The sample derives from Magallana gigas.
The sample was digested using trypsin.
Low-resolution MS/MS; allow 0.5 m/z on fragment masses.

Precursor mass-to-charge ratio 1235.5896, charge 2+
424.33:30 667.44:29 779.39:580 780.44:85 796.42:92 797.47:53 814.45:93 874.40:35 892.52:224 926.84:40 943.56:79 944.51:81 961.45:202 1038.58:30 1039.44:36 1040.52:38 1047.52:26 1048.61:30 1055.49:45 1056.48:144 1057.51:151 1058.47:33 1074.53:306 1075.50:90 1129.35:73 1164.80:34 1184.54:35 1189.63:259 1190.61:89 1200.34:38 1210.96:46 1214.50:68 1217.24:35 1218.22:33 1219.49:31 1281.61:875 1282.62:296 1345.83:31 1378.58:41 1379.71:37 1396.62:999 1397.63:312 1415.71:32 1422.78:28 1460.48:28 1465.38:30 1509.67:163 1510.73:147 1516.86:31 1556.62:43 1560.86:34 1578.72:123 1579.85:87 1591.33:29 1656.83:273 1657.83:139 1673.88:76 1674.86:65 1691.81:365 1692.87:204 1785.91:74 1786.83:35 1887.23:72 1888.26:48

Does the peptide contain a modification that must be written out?
No reportable modification.

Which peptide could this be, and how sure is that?
#1 NVQELTEFIDPEYLPEEYGGK (99%)

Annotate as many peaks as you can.
- 424.33: y4
- 667.44: b6-H2O
- 779.39: y7
- 780.44: y7 13C
- 796.42: b7-H2O
- 814.45: b7
- 874.40: y8-H2O
- 892.52: y8
- 943.56: b8-H2O
- 944.51: b8-NH3
- 961.45: b8
- 1038.58: y9-NH3
- 1055.49: y9
- 1056.48: b9-H2O
- 1057.51: b9-NH3
- 1058.47: b9-NH3 13C
- 1074.53: b9
- 1075.50: b9 13C
- 1184.54: y10
- 1189.63: b10
- 1190.61: b10 13C
- 1281.61: y11
- 1282.62: y11 13C
- 1378.58: y12-H2O
- 1379.71: y12-H2O 13C
- 1396.62: y12
- 1397.63: y12 13C
- 1415.71: b12
- 1509.67: y13
- 1510.73: y13 13C
- 1560.86: b13-H2O
- 1578.72: b13
- 1579.85: b13 13C
- 1656.83: y14
- 1657.83: y14 13C
- 1673.88: b14-H2O
- 1691.81: b14
- 1692.87: b14 13C
- 1785.91: y15
- 1786.83: y15 13C

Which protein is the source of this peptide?
CRAL-TRIO domain-containing protein (A0A8W8NC40), residues 302 to 322; number of other genes with the same peptide: 4.

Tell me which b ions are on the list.
b7, b8, b9, b10, b12, b13 and b14.

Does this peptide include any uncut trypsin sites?
The peptide contains none.